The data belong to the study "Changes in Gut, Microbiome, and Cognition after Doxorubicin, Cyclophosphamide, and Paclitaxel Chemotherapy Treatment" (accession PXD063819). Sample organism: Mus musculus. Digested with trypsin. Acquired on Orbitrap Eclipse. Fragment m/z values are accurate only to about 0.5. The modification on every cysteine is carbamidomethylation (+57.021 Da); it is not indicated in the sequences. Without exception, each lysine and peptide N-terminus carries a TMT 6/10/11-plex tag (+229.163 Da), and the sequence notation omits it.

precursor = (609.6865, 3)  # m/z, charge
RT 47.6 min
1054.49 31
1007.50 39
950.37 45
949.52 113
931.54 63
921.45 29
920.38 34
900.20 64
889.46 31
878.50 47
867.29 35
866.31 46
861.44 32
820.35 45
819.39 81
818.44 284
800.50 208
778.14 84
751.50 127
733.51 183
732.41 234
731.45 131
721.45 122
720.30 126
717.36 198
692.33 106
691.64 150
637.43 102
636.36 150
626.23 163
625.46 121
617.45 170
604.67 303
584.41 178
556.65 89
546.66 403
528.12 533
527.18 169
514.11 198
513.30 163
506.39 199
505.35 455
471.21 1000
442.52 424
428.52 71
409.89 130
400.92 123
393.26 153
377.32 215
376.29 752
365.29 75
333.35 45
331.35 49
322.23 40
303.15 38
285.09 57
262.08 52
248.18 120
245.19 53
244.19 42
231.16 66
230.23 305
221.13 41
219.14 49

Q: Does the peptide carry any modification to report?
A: None.

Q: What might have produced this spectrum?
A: TTTALTMFNAGIK
ID confidence: very high, 99%
Close rivals: none

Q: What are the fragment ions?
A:
245.19,y2(2+)
303.15,a1
331.35,b1
376.29,y1
377.32,y1 M+1
400.92,b6-H2O(2+)
409.89,b6(2+)
471.21,y2-H2O
505.35,a3 or y7(2+)
546.66,y3
617.45,y4
717.36,b5
731.45,y5
800.50,b6-H2O
818.44,b6
819.39,b6 M+1
878.50,y6
931.54,b7-H2O
949.52,b7
950.37,b7 M+1